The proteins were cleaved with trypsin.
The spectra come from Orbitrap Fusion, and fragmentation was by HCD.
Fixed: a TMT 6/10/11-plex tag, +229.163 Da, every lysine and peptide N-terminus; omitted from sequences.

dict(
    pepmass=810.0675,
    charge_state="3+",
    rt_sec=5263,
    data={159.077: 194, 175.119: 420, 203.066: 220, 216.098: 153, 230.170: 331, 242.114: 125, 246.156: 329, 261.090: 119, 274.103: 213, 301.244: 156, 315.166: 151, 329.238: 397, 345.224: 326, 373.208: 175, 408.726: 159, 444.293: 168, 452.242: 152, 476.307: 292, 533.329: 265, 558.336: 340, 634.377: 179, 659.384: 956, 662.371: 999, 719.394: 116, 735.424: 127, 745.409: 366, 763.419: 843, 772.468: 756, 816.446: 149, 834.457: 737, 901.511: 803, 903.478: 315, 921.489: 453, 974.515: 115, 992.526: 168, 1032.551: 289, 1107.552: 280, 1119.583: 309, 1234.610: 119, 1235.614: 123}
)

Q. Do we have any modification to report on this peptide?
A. The answer is no.

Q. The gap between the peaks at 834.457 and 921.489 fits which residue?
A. The gap amounts to 87.032; the matching residue is serine (S) at residue mass 87.032.

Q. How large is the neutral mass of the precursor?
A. 2427.181 Da, calculated as (m/z − 1.00728) × 3.

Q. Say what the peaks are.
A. {"y1 +R": 175.119, "y2 +A": 246.156, "y3 +V": 345.224, "y4 +V": 444.293, "y5 +N": 558.336, "y6 +T": 659.384, "y7 +I": 772.468, "y8 +E": 901.511, "y9 +M": 1032.551, "y10 +S": 1119.583, "y11 +D": 1234.610, "b1 +V": 329.238, "b2 +F": 476.307, "b3 +G": 533.329, "b4 +E": 662.371, "b5 +T": 763.419, "b6 +A": 834.457, "b7 +S": 921.489, "b8 +A": 992.526, "b9 +D": 1107.552, "b5-H2O": 745.409, "b6-H2O": 816.446, "b7-H2O": 903.478, "b8-H2O": 974.515, "a1": 301.244, "a4": 634.377, "a5": 735.424, "int AS": 159.077, "int DS": 203.066, "int TN": 216.098, "int ME": 261.090, "int SAD": 274.103, "int TNV": 315.166, "whole tag": 230.170, "y11+i": 1235.614}

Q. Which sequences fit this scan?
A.
1) VFGETASADSDSMEITNVVAR, 0.99

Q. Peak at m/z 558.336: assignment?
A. m/z 558.336 corresponds to y5, i.e. the last 5 residues (NVVAR), charge 1+.

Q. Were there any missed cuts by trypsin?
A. No missed sites.

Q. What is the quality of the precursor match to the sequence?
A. The computed m/z is 810.0670; the error is therefore +0.7 ppm.

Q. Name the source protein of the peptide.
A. Probable cytochrome P450 6a20 (Cyp6a20, Q9V773), residues 160 to 180.